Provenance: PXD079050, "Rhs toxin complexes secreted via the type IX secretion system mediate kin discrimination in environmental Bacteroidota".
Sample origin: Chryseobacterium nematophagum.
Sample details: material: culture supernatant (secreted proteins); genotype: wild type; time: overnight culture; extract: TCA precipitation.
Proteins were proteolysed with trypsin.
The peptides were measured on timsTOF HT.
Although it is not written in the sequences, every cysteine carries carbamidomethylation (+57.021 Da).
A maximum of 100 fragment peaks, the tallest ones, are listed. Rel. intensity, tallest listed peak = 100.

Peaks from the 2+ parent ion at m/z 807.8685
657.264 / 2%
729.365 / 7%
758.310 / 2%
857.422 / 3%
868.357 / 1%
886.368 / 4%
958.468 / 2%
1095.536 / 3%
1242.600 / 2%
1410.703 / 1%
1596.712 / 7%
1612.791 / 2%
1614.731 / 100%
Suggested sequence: AADDFHTQPTGNAGGR - 90%
Calculated mass: 1613.7182 Da | Precursor error: +2.6 ppm | Matched intensity: 92% | Measured neutral mass: 1613.722 Da
Peak annotations: b6 = 657.264 | y8 = 729.365 | b7 = 758.310 | y9 = 857.422 | b8-18 = 868.357 | b8 = 886.368 | y10 = 958.468 | y11 = 1095.536 | y12 = 1242.600 | prec = 1614.731